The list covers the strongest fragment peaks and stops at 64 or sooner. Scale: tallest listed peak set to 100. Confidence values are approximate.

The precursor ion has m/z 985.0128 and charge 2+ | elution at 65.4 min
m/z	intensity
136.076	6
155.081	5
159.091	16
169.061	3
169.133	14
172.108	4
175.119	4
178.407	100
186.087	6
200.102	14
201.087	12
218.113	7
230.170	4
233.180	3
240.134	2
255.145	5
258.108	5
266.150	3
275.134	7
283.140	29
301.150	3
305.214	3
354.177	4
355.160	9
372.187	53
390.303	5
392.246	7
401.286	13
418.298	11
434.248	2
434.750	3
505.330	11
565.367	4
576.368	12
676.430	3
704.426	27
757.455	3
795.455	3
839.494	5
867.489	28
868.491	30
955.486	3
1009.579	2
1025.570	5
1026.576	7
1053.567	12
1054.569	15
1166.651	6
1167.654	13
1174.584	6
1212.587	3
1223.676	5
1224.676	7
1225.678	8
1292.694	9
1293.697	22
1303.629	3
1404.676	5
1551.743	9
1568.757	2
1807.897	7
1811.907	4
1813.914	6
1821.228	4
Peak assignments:
175.119,y1+ +R
401.286,y3+ +IL
757.455,y6+ +QLD
1174.584,y9+ +C[Carbamidomethyl]QE
1303.629,y10+ +E
1404.676,y11+ +T
1551.743,y12+ +F
418.298,b1+ +[TMTpro]-L
565.367,b2+ +F
795.455,b4+ +TE
955.486,b5+ +C[Carbamidomethyl]
1212.587,b7+ +QE
1568.757,b10+ +QLD
868.491,y7-H2O+
434.750,y7-H2O++
390.303,a1+
305.214,cleaved tag
Match: [TMTpro]-LFTEC[Carbamidomethyl]QEQLDILR
Confidence: highly likely
Modifications: a TMTpro tag on the N-terminus and carbamidomethylation on C5
Elemental formula: C80[13C]7H142N20[15N]2O27S
Calculated mass: 1968.0311 Da
Share of listed intensity explained: 17%
Taxon: Homo sapiens
Precursor neutral mass: 1968.011 Da
Residues whose order the peaks leave open: Q6-E7, Q8-D10

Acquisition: The sample under study is from Homo sapiens. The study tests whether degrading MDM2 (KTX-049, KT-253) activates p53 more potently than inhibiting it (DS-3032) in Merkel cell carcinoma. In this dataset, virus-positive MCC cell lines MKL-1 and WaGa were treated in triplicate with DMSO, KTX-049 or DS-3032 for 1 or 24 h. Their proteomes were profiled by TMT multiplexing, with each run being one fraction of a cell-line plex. Protease used: trypsin. Instrument used: Orbitrap Fusion Lumos. Fragmentation used: HCD.